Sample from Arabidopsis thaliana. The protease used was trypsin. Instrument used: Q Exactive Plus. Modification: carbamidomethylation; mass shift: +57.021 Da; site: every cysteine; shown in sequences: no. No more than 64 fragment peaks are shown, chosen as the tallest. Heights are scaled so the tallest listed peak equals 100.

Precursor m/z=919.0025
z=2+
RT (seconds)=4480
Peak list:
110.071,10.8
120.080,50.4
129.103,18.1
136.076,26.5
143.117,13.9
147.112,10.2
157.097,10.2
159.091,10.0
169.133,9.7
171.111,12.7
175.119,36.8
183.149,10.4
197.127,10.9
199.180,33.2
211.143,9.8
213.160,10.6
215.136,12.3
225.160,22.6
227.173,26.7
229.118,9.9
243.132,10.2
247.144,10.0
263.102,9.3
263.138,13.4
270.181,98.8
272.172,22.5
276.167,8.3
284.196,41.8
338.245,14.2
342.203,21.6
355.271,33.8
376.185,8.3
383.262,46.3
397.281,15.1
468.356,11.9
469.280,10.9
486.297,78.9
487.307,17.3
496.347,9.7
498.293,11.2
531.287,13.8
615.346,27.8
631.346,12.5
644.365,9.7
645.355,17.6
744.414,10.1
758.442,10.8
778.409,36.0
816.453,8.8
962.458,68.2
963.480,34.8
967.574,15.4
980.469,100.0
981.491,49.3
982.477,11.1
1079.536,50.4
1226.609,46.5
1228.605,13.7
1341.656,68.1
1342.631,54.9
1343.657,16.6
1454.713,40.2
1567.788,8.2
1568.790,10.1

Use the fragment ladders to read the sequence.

Precursor at m/z 919.0025 and 2+, hence neutral mass 1835.990 Da.

From the C-terminus, the y series, with water plus one proton (19.018) as its origin:
y1 175.119: +156.101 = R
y2 276.167: +101.048 = T
y4 486.297: +210.130 = a gap that may be L/I + P (this step gives no order)
y5 615.346: +129.049 = E
y6 778.409: +163.063 = Y
y? 980.469: +202.060 = a gap that may be A + M, or D + S (this step gives no order)
y? 1079.536: +99.067 = V
y? 1226.609: +147.073 = F
y? 1341.656: +115.047 = D
Remaining mass between the last y ion and MH+: 495.34 = unidentified residues

b series read N-terminus first; origin at a proton (1.007):
b? 157.097: +156.090 = a gap that may be R, or G + V (this step gives no order)
b? 270.181: +113.084 = L/I
b? 383.262: +113.081 = L/I
b? 496.347: +113.085 = L/I
b? 758.442: +262.095 = a gap that may be D + F, or M + M (this step gives no order)

Partial sequence: [156.090]LLLDFV[202.060]YE[210.130]TR. Read L as L or I.

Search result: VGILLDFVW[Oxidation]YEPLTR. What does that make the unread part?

Gap 156.090 -> VG (156.090)
Gap 202.060 -> W[Oxidation] (202.074)
Gap 210.130 -> PL (210.137)
Total: 1835.982 Da calculated, 1835.990 Da from the precursor.

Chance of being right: 0.90
Assigned peaks: 980.469 [y7+], 270.181 [b3+], 486.297 [y4+], 962.458 [y7-H2O+], 1341.656 [y10+], 120.080 [Imm-F], 1079.536 [y8+], 1226.609 [y9+], 383.262 [b4+], 284.196 [int. GIL], 1454.713 [y11+], 175.119 [y1+], 778.409 [y6+], 355.271 [a4+], 199.180 [int. IL-CO], 615.346 [y5+], 227.173 [int. IL], 136.076 [Imm-Y], 342.203 [int. LLD], 129.103 [a2+], 397.281 [int. GILL], 143.117 [int. GI-CO], 171.111 [int. GI], 215.136 [int. LT], 468.356 [a5+], 469.280 [y4-NH3+], 197.127 [int. LT-H2O], 758.442 [b7+], 183.149 [int. PL-CO], 157.097 [b2+], 1568.790 [y12+ isotope], 159.091 [Imm-W], 247.144 [int. FV], 229.118 [int. LD], 211.143 [int. PL], 496.347 [b5+], 263.102 [int. DF], 276.167 [y2+], 376.185 [int. LDF], 1567.788 [y12+]